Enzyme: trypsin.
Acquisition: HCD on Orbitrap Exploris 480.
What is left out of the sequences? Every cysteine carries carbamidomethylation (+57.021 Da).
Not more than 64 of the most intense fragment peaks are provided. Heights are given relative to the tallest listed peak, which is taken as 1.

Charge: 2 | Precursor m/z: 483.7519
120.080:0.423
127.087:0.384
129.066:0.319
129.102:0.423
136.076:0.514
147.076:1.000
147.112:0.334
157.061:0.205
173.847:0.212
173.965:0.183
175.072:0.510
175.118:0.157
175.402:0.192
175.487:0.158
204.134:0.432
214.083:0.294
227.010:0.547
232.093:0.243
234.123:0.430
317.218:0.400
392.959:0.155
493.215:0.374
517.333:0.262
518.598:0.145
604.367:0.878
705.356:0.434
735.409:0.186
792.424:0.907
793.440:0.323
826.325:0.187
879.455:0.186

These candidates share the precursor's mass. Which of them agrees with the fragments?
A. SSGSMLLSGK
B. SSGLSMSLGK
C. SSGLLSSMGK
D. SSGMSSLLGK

The answer is D, SSGMSSLLGK. Matches (b and y ions) = 8 for A, 8 for B, 7 for C and 10 for D.

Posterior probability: 0.99
Peak labels:
- y1-H2O, 129.102
- a2, 147.076
- y1, 147.112
- b2-H2O, 157.061
- b2, 175.072
- y2, 204.134
- b3-H2O, 214.083
- b3, 232.093
- y3, 317.218
- y5, 517.333
- y6, 604.367
- y7, 735.409
- y8, 792.424
- y9, 879.455